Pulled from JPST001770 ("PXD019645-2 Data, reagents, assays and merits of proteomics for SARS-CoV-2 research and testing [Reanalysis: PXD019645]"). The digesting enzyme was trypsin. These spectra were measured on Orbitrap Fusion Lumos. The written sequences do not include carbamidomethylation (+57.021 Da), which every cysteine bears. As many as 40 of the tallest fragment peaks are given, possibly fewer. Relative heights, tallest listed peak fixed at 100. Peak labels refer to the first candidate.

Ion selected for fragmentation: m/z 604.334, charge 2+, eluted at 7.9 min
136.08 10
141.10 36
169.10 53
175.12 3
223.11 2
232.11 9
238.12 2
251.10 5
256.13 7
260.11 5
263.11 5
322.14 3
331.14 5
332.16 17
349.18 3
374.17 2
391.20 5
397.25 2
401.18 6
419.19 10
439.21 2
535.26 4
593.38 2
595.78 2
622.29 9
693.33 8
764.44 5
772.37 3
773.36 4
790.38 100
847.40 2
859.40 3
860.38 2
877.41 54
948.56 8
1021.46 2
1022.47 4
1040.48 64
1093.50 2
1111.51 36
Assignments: y3 397.25, y5 593.38, y7 764.44, y9 948.56, b2 260.11, b3 331.14, a2 232.11
Suggested sequence: CVAIGNPVHLK (confidence 0.90)
Modified residues: only the fixed ones
Calculated mass: 1206.6543 Da
Observed mass: 1206.653 Da
Order taken from the database: C1-V2, G5-N6, P7-V8, H9-K11